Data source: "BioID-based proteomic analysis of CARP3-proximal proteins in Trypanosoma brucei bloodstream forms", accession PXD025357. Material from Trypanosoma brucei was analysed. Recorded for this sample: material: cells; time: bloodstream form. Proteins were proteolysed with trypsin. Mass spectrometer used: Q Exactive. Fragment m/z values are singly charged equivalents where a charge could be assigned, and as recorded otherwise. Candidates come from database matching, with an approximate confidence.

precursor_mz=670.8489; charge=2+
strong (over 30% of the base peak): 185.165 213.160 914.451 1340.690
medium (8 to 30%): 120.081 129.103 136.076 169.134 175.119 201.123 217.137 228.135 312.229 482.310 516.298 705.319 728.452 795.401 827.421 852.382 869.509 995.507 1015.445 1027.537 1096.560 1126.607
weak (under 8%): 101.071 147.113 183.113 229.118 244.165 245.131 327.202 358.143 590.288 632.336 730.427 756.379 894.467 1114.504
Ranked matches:
  IMTTVYEAVASR	high, 99%
Calculated monoisotopic mass: 1339.6806 Da | Mass error: +2.0 ppm | Intensity explained: 35% | Bond coverage: 6 of 11 | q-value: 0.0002
Assignments: 1340.690 [prec], 795.401 [y7], 217.137 [a2], 1096.560 [y10], 175.119 [y1], 136.076 [imm(Y)], 995.507 [y9], 894.467 [y8], 245.131 [b2], 632.336 [y6]